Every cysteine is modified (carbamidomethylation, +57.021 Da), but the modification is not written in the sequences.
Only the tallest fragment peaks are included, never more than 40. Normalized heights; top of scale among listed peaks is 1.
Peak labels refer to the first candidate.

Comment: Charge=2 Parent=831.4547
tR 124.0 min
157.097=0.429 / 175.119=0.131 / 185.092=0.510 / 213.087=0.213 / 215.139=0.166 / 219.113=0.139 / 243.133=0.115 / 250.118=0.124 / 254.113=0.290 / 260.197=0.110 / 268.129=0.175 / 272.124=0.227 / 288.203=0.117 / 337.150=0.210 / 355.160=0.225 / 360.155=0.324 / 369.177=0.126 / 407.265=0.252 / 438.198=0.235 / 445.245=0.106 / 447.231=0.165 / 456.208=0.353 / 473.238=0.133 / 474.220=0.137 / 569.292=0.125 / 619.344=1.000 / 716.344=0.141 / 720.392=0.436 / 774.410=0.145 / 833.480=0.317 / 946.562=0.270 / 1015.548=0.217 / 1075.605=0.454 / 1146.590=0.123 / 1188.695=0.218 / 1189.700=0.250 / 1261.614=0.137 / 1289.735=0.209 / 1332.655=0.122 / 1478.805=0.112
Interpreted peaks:
m/z 619.344: y5
m/z 185.092: b2
m/z 1075.605: y9
m/z 720.392: y6
m/z 157.097: a2
m/z 456.208: b5-H2O
m/z 360.155: int. PDF
m/z 833.480: y7
m/z 254.113: b3-H2O
m/z 946.562: y8
m/z 407.265: y3
m/z 1189.700: y10 iso1
m/z 272.124: b3
m/z 355.160: b4-H2O
m/z 1188.695: y10
m/z 213.087: int. PD
m/z 1289.735: y11
m/z 215.139: int. TI
m/z 716.344: b7
m/z 474.220: b5
m/z 473.238: int. PDFL
m/z 569.292: b6-H2O
m/z 243.133: int. IE
m/z 260.197: y2
Sequences that fit:
1) SPSTTIEILTPDFLK - very high
Theoretical neutral mass: 1660.8924 Da | Share of listed intensity explained: 74% | Bonds covered: 11 of 14 | Protein match: Lipoyl synthase (lipA, Q5LRM3)

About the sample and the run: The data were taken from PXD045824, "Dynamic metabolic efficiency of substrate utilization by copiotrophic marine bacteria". The study's record names Alteromonas macleodii and Ruegeria pomeroyi DSS-3. Sample details: strain: DSS-3; material: cells; medium: glucose + acetate. The protease here was trypsin. The instrument used was Orbitrap Fusion.